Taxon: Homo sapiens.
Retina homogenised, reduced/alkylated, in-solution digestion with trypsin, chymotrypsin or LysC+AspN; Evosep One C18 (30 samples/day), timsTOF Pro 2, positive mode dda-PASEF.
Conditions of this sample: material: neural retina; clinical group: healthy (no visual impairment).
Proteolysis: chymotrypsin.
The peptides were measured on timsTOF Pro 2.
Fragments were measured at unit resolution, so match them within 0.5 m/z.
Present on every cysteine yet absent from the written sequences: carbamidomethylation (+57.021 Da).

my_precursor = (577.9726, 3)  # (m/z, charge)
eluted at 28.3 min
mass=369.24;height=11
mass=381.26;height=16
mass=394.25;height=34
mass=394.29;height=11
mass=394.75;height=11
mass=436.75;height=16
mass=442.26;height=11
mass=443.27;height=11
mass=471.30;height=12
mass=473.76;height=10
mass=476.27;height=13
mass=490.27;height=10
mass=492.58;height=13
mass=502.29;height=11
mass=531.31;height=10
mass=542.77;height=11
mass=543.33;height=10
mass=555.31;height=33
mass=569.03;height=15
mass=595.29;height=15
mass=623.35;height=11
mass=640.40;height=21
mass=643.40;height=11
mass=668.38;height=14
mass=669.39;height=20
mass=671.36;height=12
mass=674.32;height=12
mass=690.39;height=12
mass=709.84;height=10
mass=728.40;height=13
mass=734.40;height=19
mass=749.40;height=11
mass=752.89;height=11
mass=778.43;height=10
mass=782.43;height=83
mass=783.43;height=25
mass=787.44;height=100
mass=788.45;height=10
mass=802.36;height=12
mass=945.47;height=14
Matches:
1. REPATINYPFEKGPL | firm
Mods: none; Chemical formula: C80H122N20O23; Precursor error: -1.8 ppm; Bond coverage: 6 of 14; Source protein: NADH dehydrogenase [ubiquinone] iron-sulfur protein 8, mitochondrial (NDUFS8, O00217); Protein positions: 77-91; Protein's organism: Homo sapiens; Measured neutral mass: 1730.896 Da; Stretches of unproven order: R1-T5, E11-L15
Fragment assignments:
ion	m/z
y7++	394.25
y5	543.33
b5	555.31
b10++	595.29
b6	668.38
y6	690.39
b7	782.43
b7 isotope	783.43
y7	787.44
b8	945.47